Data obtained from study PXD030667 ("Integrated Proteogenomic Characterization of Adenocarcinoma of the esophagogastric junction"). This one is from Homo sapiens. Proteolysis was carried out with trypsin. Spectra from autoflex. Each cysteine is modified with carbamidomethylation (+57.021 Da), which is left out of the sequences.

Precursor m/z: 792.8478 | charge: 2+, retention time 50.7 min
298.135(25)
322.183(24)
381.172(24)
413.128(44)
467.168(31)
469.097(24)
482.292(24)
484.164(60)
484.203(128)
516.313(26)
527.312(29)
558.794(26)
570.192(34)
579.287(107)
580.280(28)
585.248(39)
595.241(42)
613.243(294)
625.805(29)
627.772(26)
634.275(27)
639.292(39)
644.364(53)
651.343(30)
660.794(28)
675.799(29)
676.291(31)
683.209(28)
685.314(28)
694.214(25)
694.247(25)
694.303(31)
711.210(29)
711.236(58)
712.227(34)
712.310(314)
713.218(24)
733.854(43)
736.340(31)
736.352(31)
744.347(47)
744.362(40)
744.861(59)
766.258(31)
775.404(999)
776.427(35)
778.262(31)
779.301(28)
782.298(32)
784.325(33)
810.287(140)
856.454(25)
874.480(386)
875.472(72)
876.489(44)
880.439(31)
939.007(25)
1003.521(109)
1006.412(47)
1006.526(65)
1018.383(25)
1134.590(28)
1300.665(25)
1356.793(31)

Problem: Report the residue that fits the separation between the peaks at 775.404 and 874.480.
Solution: The gap equals 99.076 and corresponds to valine (V), which has a residue mass of 99.068.

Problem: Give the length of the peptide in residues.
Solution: Length: 13 residues.

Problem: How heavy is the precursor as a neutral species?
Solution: A neutral mass of 1583.681 Da follows from (m/z − 1.00728) × 2.

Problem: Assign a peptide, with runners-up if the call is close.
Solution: GEDS[Phospho]LEVPVEQFR - 99%

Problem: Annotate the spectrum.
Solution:
- 322.183: y2
- 469.097: b4
- 484.203: b5-98
- 579.287: y4
- 613.243: b6-98
- 712.310: b7-98
- 775.404: y6
- 782.298: a7
- 784.325: prec-17^2
- 810.287: b7
- 856.454: y7-18
- 874.480: y7
- 1003.521: y8
- 1006.412: b9
- 1300.665: y11-98